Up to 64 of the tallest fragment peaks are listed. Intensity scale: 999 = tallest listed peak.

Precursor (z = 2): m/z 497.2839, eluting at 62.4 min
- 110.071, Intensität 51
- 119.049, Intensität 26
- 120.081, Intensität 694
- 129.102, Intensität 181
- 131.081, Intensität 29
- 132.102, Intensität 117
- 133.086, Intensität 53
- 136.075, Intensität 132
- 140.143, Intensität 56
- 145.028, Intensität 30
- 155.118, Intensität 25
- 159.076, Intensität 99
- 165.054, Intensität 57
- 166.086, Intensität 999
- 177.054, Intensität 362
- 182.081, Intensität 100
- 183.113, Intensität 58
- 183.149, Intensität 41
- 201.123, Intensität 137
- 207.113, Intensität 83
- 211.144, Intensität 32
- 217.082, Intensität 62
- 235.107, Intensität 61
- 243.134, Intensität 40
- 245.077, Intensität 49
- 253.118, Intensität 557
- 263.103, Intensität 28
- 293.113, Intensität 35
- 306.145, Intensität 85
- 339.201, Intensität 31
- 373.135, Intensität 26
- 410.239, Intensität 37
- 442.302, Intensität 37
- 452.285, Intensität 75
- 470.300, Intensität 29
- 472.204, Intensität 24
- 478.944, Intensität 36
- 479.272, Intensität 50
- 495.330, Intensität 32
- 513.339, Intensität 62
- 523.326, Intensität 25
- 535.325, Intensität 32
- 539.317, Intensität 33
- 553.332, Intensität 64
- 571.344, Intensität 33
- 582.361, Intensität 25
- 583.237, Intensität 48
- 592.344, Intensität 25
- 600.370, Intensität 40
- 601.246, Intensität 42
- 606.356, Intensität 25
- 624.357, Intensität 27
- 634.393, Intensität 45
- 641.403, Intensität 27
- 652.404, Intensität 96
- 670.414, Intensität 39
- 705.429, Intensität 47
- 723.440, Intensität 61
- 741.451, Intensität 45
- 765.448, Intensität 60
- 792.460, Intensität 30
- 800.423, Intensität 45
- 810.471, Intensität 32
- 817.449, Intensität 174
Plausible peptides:
* EVKLTVASF 0.99
Modifications: none
Elemental formula: C46H76N10O14
Precursor error: -1.0 ppm
Bonds covered: 6 of 8
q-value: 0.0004
Source protein: F-actin-uncapping protein LRRC16A (CARMIL1, Q5VZK9)
Position in protein: 836-844
Species: Homo sapiens
Fragment annotation: y1 = 166.086, y2 = 253.118, y7 = 765.448, b4 = 470.300, b5 = 571.344, b6 = 670.414, b7 = 741.451, y2-H2O = 235.107, y3-H2O = 306.145, b3-H2O = 339.201, b4-H2O = 452.285, b5-H2O = 553.332, b6-H2O = 652.404, b7-H2O = 723.440, b8-H2O = 810.471, a2 = 201.123, a4 = 442.302, internal AS-CO = 131.081, internal AS = 159.076, imm F = 120.081

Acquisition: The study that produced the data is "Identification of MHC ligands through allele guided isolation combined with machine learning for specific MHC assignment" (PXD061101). The sample was sourced from Homo sapiens. Protease digestion: not performed. Data were collected with HCD fragmentation on Q Exactive.